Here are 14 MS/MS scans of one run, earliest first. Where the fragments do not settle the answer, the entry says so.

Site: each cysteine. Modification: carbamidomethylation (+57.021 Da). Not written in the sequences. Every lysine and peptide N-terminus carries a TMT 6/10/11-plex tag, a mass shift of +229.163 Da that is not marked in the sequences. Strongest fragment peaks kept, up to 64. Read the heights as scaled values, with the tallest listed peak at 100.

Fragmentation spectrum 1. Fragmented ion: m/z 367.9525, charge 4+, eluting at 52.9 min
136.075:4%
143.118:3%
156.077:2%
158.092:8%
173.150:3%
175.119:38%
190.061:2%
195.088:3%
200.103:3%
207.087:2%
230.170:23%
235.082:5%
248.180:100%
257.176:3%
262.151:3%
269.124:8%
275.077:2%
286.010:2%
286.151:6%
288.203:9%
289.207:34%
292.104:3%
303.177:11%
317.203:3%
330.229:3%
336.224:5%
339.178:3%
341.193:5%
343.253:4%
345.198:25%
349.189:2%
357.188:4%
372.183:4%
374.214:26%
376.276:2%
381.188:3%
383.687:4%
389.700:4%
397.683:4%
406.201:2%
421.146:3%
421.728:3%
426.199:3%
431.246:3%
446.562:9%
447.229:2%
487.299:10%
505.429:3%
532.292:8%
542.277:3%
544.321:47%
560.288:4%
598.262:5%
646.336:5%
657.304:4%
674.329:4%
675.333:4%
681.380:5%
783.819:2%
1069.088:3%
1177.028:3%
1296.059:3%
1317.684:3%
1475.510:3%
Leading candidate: LSNENHGIAQR isolated at M+1
Estimated probability: 99%
Could also be: -
Mods: only the fixed ones; Molecular formula: C58[13C]4H103N20[15N]O20; Taxon: Homo sapiens
Peak assignments: 175.12 (y1) | 374.21 (y3) | 230.17 (whole tag) | 303.18 (y2) | 487.30 (y4) | 158.09 (y1-NH3) | 286.15 (y2-NH3) | 681.38 (y6) | 341.19 (y6 2+) | 343.25 (b1) | 357.19 (y3-NH3) | 389.70 (y7-NH3 2+)

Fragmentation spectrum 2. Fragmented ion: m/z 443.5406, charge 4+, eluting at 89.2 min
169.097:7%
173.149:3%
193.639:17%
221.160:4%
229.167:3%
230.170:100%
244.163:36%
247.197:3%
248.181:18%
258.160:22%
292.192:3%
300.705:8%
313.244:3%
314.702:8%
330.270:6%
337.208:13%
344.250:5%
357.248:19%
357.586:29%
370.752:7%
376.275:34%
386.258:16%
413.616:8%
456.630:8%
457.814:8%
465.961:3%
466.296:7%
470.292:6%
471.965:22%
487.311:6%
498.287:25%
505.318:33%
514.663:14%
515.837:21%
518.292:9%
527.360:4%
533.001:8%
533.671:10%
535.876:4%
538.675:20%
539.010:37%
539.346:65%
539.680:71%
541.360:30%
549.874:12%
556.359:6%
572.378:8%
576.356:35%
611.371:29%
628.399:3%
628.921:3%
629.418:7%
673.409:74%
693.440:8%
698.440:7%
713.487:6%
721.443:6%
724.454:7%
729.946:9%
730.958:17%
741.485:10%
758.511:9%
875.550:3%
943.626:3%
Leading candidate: REIIKPAEK
Estimated probability: 99%
Could also be: -
Mods: only the fixed ones; Molecular formula: C72[13C]12H146N17[15N]3O20; Mass error: -0.2 ppm; Taxon: Homo sapiens
Peak assignments: 230.17 (whole tag) | 673.41 (y4) | 576.36 (y3) | 376.28 (y1) | 505.32 (y2) | 541.36 (b5-NH3 2+) | 611.37 (b3-NH3) | 498.29 (b2-NH3) | 258.16 (b2 2+) | 515.84 (y5 2+) | 193.64 (b1 2+) | 337.21 (y4 2+) | 549.87 (b5 2+) | 741.49 (b4) | 314.70 (b3 2+) | 693.44 (y8 2+) | 572.38 (y6 2+) | 698.44 (b8 2+) | 724.45 (b4-NH3) | 487.31 (y2-H2O) | 713.49 (a4) | 628.40 (b3) | 628.92 (y7 2+) | 465.96 (b8 3+)

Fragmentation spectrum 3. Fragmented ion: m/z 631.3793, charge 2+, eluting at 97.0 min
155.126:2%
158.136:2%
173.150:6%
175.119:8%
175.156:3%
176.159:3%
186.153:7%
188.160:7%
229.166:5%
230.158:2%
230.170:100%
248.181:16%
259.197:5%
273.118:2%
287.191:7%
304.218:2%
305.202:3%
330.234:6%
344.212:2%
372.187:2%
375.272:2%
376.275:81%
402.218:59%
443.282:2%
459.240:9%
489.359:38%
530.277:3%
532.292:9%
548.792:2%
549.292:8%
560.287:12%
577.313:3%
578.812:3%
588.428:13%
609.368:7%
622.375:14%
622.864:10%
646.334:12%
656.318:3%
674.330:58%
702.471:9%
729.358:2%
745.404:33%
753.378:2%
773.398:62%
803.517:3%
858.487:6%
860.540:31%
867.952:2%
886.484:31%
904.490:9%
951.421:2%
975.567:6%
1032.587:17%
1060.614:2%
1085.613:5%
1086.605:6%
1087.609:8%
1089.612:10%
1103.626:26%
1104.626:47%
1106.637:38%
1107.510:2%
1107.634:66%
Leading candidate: GN(+0.98)GTNVIK
Estimated probability: 99%
Could also be: -
Mods: deamidation on N2; Molecular formula: C49[13C]8H98N12[15N]2O17; Mass error: -0.2 ppm; Taxon: Homo sapiens
Peak assignments: 230.17 (whole tag) | 376.28 (y1) | 773.40 (b6) | 402.22 (b2) | 674.33 (b5) | 489.36 (y2) | 745.40 (a6) | 886.48 (b7) | 860.54 (y6) | 622.38 (parent-H2O 2+) | 588.43 (y3) | 646.33 (a5) | 560.29 (b4) | 622.86 (parent-NH3 2+) | 532.29 (a4) | 459.24 (b3) | 702.47 (y4) | 287.19 (b1) | 975.57 (y7) | 858.49 (a7) | 259.20 (a1) | 803.52 (y5) | 656.32 (b5-H2O) | 372.19 (int(GTNV)) | 273.12 (int(GTN))

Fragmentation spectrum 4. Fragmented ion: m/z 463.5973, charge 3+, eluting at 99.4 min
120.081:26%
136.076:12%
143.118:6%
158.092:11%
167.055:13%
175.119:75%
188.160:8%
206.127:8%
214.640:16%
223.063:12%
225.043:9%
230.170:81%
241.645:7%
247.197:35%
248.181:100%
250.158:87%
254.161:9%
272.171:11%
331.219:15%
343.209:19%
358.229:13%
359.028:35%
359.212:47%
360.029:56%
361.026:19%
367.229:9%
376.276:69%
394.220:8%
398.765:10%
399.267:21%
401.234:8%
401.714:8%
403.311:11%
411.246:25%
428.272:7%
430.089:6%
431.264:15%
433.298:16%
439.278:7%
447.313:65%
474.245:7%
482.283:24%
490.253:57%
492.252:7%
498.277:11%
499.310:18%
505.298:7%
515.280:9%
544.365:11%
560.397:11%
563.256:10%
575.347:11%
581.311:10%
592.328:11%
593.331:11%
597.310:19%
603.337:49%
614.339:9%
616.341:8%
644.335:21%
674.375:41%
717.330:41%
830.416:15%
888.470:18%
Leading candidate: EMLAVDAPRR isolated at M+2
Estimated probability: 99%
Could also be: -
Mods: only the fixed ones; Molecular formula: C56[13C]4H104N17[15N]O17S; Taxon: Homo sapiens
Peak assignments: 250.16 (y4 2+) | 230.17 (whole tag) | 175.12 (y1) | 490.25 (b2) | 603.34 (b3) | 359.21 (b1) | 674.38 (b4) | 411.25 (y3-NH3) | 482.28 (y4-NH3) | 597.31 (y5-NH3) | 888.47 (b6) | 499.31 (y4) | 214.64 (y3 2+) | 331.22 (y2) | 158.09 (y1-NH3) | 575.35 (a3) | 614.34 (y5) | 206.13 (y3-NH3 2+) | 428.27 (y3) | 241.65 (y4-NH3 2+)

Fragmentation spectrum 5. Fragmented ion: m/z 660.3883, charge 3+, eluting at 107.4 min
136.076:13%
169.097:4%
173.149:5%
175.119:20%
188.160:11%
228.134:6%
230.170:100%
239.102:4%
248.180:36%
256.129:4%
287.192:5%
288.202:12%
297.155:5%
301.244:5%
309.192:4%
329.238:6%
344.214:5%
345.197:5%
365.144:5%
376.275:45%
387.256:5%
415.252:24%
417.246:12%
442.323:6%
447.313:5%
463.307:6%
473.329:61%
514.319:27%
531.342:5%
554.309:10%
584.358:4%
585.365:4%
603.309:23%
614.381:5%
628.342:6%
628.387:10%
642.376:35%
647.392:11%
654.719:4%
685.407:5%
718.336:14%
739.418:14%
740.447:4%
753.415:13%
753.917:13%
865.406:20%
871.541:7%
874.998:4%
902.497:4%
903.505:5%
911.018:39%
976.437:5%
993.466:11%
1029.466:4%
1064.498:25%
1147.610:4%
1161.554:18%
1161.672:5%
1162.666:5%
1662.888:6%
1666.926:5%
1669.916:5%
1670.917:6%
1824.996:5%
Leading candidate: GGAVQPPRDGVLEPK isolated at M+1
Estimated probability: 99%
Could also be: -
Mods: only the fixed ones; Molecular formula: C82[13C]8H150N22[15N]2O25; Taxon: Homo sapiens
Peak assignments: 230.17 (whole tag) | 473.33 (y2) | 376.28 (y1) | 642.38 (b5) | 514.32 (b4) | 415.25 (b3) | 739.42 (b6) | 753.92 (b13 2+ iso1) | 753.42 (b13 2+) | 554.31 (b9 2+) | 871.54 (y6) | 228.13 (int(GAV)) | 287.19 (b1) | 387.26 (a3) | 614.38 (a5) | 344.21 (b2) | 585.37 (y3-H2O iso1) | 584.36 (y3-H2O) | 1147.61 (b10-NH3)

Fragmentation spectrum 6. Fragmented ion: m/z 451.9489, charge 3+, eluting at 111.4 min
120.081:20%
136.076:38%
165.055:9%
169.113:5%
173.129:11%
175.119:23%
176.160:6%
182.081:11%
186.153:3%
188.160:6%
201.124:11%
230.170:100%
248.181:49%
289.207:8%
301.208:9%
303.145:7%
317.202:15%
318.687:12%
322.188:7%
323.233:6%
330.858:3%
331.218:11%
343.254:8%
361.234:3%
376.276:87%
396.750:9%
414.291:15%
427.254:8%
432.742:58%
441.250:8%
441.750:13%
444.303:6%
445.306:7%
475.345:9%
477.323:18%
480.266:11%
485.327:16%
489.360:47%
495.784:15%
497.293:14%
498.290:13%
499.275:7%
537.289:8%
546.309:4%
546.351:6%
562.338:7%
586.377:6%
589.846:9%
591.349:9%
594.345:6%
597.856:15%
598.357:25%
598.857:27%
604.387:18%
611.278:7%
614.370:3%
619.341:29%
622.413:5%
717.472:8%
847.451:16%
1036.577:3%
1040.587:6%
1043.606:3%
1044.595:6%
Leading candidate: SYRLDIK isolated at M+1
Estimated probability: 99%
Could also be: -
Mods: only the fixed ones; Molecular formula: C56[13C]8H107N13[15N]2O16; Taxon: Homo sapiens
Peak assignments: 230.17 (whole tag) | 376.28 (y1) | 432.74 (b5 2+) | 489.36 (y2) | 136.08 (Imm-Y) | 619.34 (b3-NH3) | 604.39 (y3) | 847.45 (b5-NH3) | 317.20 (b1) | 318.69 (b3 2+) | 480.27 (b2) | 289.21 (a1) | 717.47 (y4) | 586.38 (y3-H2O)

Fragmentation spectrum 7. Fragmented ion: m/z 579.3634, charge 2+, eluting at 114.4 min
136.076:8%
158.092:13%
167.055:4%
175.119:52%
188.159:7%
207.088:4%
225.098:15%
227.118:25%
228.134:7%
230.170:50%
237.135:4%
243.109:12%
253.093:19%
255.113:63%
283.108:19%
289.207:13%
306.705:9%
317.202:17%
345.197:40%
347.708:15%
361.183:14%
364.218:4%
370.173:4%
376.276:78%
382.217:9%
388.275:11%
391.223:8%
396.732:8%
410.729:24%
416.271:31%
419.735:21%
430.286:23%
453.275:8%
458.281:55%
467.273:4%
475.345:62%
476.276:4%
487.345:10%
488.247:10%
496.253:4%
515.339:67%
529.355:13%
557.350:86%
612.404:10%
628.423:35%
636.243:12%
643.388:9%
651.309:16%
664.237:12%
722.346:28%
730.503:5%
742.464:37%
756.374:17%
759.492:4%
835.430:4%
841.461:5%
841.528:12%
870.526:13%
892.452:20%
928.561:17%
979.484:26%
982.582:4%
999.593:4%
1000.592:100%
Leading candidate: SVVINQLR
Estimated probability: 99%
Could also be: -
Mods: only the fixed ones; Molecular formula: C48[13C]4H93N14[15N]O14; Mass error: -0.7 ppm; Taxon: Homo sapiens
Peak assignments: 515.34 (b3) | 175.12 (y1) | 230.17 (whole tag) | 742.46 (b5) | 628.42 (b4) | 416.27 (b2) | 317.20 (b1) | 158.09 (y1-NH3) | 870.53 (b6) | 289.21 (a1) | 841.53 (y7) | 388.28 (a2) | 487.35 (a3) | 643.39 (y5)

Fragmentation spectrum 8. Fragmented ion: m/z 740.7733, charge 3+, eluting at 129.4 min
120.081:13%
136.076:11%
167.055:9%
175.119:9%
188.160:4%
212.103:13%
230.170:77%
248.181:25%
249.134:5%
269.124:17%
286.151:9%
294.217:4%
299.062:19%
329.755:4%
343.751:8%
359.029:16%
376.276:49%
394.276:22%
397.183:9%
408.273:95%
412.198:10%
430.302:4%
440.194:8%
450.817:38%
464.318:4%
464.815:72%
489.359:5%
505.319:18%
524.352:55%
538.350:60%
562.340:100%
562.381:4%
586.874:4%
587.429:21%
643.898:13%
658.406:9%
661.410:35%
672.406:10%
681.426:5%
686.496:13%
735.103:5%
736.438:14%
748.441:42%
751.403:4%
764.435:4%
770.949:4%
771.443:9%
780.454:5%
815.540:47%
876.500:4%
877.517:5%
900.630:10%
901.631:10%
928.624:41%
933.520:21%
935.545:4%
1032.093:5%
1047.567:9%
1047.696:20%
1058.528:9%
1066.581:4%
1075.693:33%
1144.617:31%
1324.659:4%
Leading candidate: KVELFPNGQSVGEK isolated at M+1
Estimated probability: 99%
Could also be: -
Mods: only the fixed ones; Molecular formula: C92[13C]12H170N21[15N]3O28; Taxon: Homo sapiens
Peak assignments: 562.34 (y3) | 408.27 (b3 2+) | 230.17 (whole tag) | 464.82 (b4 2+) | 538.35 (b5 2+) | 376.28 (y1) | 815.54 (b3) | 748.44 (y5) | 928.62 (b4) | 661.41 (y4) | 1075.69 (b5) | 1144.62 (y9) | 587.43 (b1) | 933.52 (y7) | 1047.70 (a5) | 505.32 (y2) | 269.12 (int(PNG)) | 736.44 (b9 2+) | 212.10 (int(PN)) | 643.90 (b7 2+) | 120.08 (Imm-F) | 686.50 (b2) | 900.63 (a4) | 901.63 (a4 iso1) | 672.41 (b8 2+) | 397.18 (int(PNGQ)) | 1047.57 (y8) | 771.44 (b10-NH3 2+) | 343.75 (b2 2+) | 876.50 (y6) | 586.87 (b6 2+) | 770.95 (b10-H2O 2+) | 294.22 (b1 2+)

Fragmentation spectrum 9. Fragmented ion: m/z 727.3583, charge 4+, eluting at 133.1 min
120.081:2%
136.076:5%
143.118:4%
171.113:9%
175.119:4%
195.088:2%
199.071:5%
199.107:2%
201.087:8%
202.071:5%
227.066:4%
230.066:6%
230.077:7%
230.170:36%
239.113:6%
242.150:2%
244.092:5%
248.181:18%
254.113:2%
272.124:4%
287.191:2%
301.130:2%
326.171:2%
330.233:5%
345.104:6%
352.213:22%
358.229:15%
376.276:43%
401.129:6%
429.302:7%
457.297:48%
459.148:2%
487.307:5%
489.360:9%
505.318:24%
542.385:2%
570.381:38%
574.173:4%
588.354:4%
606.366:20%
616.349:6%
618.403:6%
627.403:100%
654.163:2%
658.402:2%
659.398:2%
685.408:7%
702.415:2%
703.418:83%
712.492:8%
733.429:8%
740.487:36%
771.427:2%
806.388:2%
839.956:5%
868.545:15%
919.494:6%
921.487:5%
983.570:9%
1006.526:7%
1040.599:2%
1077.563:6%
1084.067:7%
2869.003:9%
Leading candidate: GAVLGLQDGGDNDDAAEASSEPTEK isolated at M+2
Estimated probability: 95%
Could also be: GAVLGLQDGGDN(+0.98)DDAAEASSEPTEK isolated at M+1 - 5%
The extra dalton could be deamidation or an isotope peak.
Mods: only the fixed ones; Molecular formula: C114[13C]8H196N30[15N]2O49; Taxon: Homo sapiens
Peak assignments for the leading candidate: 627.40 (b5) | 703.42 (y4) | 457.30 (b3) | 376.28 (y1) | 570.38 (b4) | 740.49 (b6) | 230.17 (whole tag) | 505.32 (y2) | 352.21 (y4 2+) | 606.37 (y3) | 358.23 (b2) | 868.55 (b7) | 983.57 (b8) | 171.11 (int(AV)) | 712.49 (a6) | 201.09 (int(AE)) | 429.30 (a3) | 685.41 (y4-H2O) | 1006.53 (y7) | 230.08 (int(DN)) | 345.10 (int(DND)) | 919.49 (y6) | 1077.56 (y8) | 330.23 (a2) | 244.09 (int(QD)) | 487.31 (y2-H2O) | 272.12 (int(AAE)) | 143.12 (int(AV-CO)) | 588.35 (y3-H2O) | 254.11 (int(AAE-H2O)) | 199.11 (int(PT)) | 287.19 (b1) | 542.39 (a4) | 242.15 (int(LQ)) | 1040.60 (b9)

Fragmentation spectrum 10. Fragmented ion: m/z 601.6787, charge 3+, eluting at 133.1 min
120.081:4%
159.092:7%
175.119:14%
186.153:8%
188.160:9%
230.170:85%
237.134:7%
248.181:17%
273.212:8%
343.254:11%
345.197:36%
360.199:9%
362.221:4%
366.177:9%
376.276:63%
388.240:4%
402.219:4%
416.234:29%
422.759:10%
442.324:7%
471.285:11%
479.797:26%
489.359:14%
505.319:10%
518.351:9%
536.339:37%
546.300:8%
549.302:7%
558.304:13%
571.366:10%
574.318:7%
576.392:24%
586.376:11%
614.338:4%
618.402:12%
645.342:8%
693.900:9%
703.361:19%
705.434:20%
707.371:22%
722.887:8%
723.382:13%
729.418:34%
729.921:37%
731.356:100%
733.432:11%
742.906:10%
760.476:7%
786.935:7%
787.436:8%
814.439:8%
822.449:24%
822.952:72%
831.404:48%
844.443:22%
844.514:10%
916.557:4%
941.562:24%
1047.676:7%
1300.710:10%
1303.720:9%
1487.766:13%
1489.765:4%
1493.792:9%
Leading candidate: DAWEIPRESIK isolated at M+1
Estimated probability: 50%
Could also be: DAWEIPRESLK isolated at M+1 - 50%
I/L variants: identical fragment masses.
Peak assignments for the leading candidate: 731.36 (b4) | 230.17 (whole tag) | 376.28 (y1) | 729.92 (y10 2+ iso1) | 536.34 (y7 2+) | 345.20 (b1) | 729.42 (y10 2+) | 416.23 (b2) | 479.80 (y6 2+) | 576.39 (y3) | 941.56 (y6-NH3) | 844.44 (b5) | 705.43 (y4) | 703.36 (a4) | 489.36 (y2) | 471.29 (y6-NH3 2+) | 844.51 (y5-NH3) | 422.76 (y5-NH3 2+) | 693.90 (y9 2+) | 549.30 (b7 2+) | 574.32 (a3) | 159.09 (Imm-W) | 388.24 (a2)

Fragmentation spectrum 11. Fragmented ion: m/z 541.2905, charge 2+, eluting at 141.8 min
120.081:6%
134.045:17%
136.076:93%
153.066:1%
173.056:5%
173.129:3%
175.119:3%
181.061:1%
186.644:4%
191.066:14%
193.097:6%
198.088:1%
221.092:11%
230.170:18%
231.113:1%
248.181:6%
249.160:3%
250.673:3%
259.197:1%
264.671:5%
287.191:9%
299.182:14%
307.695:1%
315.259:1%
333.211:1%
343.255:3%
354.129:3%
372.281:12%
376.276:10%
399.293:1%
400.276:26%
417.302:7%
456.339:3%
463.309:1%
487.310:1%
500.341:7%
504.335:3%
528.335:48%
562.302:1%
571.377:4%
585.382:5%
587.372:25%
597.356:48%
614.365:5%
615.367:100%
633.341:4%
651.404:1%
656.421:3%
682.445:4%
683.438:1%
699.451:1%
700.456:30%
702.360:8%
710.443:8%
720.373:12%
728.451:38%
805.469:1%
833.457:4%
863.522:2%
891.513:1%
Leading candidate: GIQSLYGD
Estimated probability: 99%
Could also be: -
Mods: only the fixed ones; Molecular formula: C45[13C]4H77N10[15N]O16; Mass error: +0.9 ppm; Taxon: Homo sapiens
Peak assignments: 615.37 (b4) | 136.08 (Imm-Y) | 528.34 (b3) | 597.36 (b4-H2O) | 728.45 (b5) | 700.46 (a5) | 400.28 (b2) | 587.37 (a4) | 230.17 (whole tag) | 134.05 (y1) | 191.07 (y2) | 372.28 (a2) | 221.09 (int(YG)) | 287.19 (b1) | 710.44 (b5-H2O) | 500.34 (a3) | 193.10 (int(YG-CO)) | 173.06 (y2-H2O) | 354.13 (y3) | 863.52 (a6) | 259.20 (a1) | 891.51 (b6)

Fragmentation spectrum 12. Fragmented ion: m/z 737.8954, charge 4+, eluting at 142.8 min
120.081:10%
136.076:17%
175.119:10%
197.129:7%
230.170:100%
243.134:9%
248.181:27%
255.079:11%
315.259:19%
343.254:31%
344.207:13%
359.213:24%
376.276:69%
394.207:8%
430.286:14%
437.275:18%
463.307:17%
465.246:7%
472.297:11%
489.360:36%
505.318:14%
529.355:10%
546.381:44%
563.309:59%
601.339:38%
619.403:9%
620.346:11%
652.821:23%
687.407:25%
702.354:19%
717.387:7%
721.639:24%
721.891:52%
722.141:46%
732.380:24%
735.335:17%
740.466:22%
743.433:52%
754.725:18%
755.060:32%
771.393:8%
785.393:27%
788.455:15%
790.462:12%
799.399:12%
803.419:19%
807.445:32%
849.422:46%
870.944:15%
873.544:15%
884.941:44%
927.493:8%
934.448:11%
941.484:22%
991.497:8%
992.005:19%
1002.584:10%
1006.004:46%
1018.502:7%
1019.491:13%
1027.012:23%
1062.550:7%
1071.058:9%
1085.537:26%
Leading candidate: EIEMASEERPPAQALEIM(+15.99)MGLK isolated at M+1
Estimated probability: 55%
Could also be: EIEMASEERPPAQALEIMM(+15.99)GLK isolated at M+1 - 30%
The peaks do not settle the modification site.
Taxon: Homo sapiens
Peak assignments for the leading candidate: 230.17 (whole tag) | 376.28 (y1) | 721.89 (parent-CH4SO 4+ iso1) | 849.42 (b13 2+) | 1006.00 (b16 2+) | 722.14 (parent-CH4SO 4+ iso2) | 884.94 (b14 2+) | 546.38 (y3) | 601.34 (b3) | 489.36 (y2) | 785.39 (b12 2+) | 359.21 (b1) | 732.38 (b4) | 721.64 (parent-CH4SO 4+) | 652.82 (b9 2+) | 941.48 (b15 2+) | 803.42 (b5) | 873.54 (y6-CH4SO) | 1019.49 (b7) | 472.30 (b2) | 1002.58 (y7-CH4SO) | 529.36 (y3-NH3) | 991.50 (a7) | 394.21 (int(PPAQ)) | 1062.55 (b17 2+) | 465.25 (int(PPAQA))

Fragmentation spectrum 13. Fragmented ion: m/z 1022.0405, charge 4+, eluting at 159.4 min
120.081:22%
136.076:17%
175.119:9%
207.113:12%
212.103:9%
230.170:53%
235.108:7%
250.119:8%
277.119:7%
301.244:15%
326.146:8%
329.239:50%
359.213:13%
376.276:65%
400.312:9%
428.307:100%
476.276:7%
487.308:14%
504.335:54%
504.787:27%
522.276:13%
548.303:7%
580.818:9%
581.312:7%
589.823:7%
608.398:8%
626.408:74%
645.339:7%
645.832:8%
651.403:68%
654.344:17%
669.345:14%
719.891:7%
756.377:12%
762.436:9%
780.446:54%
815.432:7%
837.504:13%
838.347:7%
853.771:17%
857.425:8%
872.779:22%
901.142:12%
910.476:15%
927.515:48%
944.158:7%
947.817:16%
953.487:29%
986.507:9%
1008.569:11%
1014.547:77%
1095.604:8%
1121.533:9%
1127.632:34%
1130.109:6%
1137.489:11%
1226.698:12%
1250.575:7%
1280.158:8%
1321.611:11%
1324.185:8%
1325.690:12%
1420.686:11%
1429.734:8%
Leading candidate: VVPTPNNGSTELVALHRNEGEDGLEVLSFEFQK isolated at M+1
Estimated probability: 98%
Could also be: -
Mods: only the fixed ones; Molecular formula: C175[13C]8H289N45[15N]2O58; Taxon: Homo sapiens
Peak assignments: 428.31 (b2) | 1014.55 (y6) | 626.41 (b4) | 651.40 (y3) | 376.28 (y1) | 504.34 (y2) | 780.45 (y4) | 230.17 (whole tag) | 329.24 (b1) | 927.52 (y5) | 1127.63 (y7) | 953.49 (b25 3+) | 120.08 (Imm-F) | 872.78 (b23 3+) | 853.77 (b22 3+) | 301.24 (a1) | 910.48 (b24 3+) | 487.31 (y2-NH3) | 837.50 (b6) | 207.11 (int(SF-CO)) | 1325.69 (b11) | 1226.70 (y8) | 1008.57 (b8) | 986.51 (b26 3+) | 212.10 (int(PN)) | 762.44 (y4-H2O) | 400.31 (a2) | 1429.73 (b25 2+) | 326.15 (int(PNN)) | 1095.60 (b9) | 1280.16 (b22 2+) | 608.40 (b4-H2O) | 277.12 (int(FE)) | 235.11 (int(SF)) | 815.43 (b21 3+)

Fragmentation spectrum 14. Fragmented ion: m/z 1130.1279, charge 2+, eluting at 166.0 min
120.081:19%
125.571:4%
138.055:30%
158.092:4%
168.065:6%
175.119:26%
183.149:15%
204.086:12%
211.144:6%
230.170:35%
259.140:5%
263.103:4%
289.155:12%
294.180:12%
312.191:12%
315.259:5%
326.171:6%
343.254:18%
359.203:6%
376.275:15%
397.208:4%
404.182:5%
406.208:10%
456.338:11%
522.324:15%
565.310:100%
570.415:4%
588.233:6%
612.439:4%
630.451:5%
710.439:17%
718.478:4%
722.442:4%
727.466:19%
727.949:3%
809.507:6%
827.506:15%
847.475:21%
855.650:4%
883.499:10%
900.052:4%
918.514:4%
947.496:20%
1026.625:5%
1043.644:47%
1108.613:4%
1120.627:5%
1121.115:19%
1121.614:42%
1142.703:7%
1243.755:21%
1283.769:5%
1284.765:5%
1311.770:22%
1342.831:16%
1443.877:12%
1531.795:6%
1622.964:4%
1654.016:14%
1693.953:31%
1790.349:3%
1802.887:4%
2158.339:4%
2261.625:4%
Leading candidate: LIRDVWGIEGPIDAAFTR isolated at M+1
Estimated probability: 90%
Could also be: -
Mods: only the fixed ones; Molecular formula: C101[13C]4H165N26[15N]O28; Taxon: Homo sapiens
Peak assignments: 565.31 (y5) | 1121.61 (parent-NH3 2+ iso1) | 230.17 (whole tag) | 1693.95 (b13) | 175.12 (y1) | 1311.77 (b9) | 847.48 (b13 2+) | 947.50 (y9) | 120.08 (Imm-F) | 1121.12 (parent-NH3 2+) | 727.47 (b4) | 343.25 (b1) | 710.44 (b4-NH3) | 183.15 (int(PI-CO)) | 456.34 (b2) | 406.21 (y3-NH3) | 326.17 (int(PID)) | 1531.80 (y14) | 211.14 (int(PI)) | 809.51 (b5-NH3) | 259.14 (y2-NH3) | 1120.63 (parent-H2O 2+) | 315.26 (a1) | 1284.77 (a9 iso1) | 1283.77 (a9) | 612.44 (b3) | 158.09 (y1-NH3) | 918.51 (b15 2+) | 397.21 (int(IEGP))

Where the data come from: organism=Homo sapiens. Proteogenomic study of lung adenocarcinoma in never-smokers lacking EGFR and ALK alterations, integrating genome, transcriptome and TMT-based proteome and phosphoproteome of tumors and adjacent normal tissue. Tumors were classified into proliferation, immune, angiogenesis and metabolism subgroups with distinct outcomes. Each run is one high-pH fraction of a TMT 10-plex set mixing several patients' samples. The sample: material: lung tissue; clinical group: never-smoker lung adenocarcinoma without EGFR or ALK alteration; extract: tryptic peptides, high-pH reversed-phase fraction, global proteome; fraction: 10. The protease used was trypsin. For these measurements the instrument was Q Exactive and fragmentation was done by HCD.